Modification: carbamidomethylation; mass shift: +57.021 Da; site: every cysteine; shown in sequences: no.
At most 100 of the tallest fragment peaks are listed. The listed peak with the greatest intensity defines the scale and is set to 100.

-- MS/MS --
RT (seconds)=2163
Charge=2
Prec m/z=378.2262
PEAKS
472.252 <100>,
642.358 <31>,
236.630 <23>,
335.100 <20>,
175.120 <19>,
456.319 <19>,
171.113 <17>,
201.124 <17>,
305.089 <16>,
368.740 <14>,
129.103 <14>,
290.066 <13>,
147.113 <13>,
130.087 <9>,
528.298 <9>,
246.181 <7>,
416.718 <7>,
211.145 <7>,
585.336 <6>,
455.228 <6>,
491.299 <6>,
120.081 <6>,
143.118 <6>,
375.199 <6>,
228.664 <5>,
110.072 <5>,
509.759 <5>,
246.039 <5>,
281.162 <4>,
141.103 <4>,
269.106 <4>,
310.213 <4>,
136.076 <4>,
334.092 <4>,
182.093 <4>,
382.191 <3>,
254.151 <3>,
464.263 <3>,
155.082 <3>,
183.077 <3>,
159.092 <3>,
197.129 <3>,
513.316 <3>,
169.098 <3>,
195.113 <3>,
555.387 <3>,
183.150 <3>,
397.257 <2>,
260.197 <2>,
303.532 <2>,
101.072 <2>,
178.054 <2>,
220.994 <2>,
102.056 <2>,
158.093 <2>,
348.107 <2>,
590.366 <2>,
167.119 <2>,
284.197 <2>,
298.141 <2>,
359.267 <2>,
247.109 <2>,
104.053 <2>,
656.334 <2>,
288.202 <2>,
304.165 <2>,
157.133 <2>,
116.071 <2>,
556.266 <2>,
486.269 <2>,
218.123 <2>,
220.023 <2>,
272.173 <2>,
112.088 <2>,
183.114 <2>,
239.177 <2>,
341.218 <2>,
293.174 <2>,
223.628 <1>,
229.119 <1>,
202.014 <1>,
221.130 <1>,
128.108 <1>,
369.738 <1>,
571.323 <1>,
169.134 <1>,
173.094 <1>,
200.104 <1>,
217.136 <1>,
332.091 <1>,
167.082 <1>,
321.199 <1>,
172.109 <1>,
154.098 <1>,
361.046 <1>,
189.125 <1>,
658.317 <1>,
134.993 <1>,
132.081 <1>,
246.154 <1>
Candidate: IGIPAER (more likely than not, 65%); else IGLPAER (less likely, 30%)
Neutral mass: 754.438 Da
Annotated peaks for the leading candidate: {"Imm-E": 102.056, "Imm-R-NH3": 112.088, "a2+": 143.118, "y1-NH3+": 158.093, "b2+": 171.113, "y1+": 175.120, "y4++": 236.630, "b3+": 284.197, "y5++": 293.174, "internal PAE": 298.141, "y2+": 304.165, "y3+": 375.199, "y4-NH3+": 455.228, "y4+": 472.252, "y5+": 585.336, "y6+": 642.358}

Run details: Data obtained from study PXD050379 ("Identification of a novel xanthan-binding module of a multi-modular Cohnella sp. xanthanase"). Material from Cohnella sp. was analysed. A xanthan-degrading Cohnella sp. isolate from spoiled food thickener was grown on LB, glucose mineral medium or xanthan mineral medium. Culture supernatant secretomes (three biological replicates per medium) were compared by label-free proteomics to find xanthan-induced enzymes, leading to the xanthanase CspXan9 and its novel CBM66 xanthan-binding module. Sample details: strain: 56 VKM B-36720; genome: JAZDQE000000000; material: culture supernatant (secretome); extract: in-gel tryptic digest. The peptides come from proteins digested with trypsin. Setup: Q Exactive HF, HCD.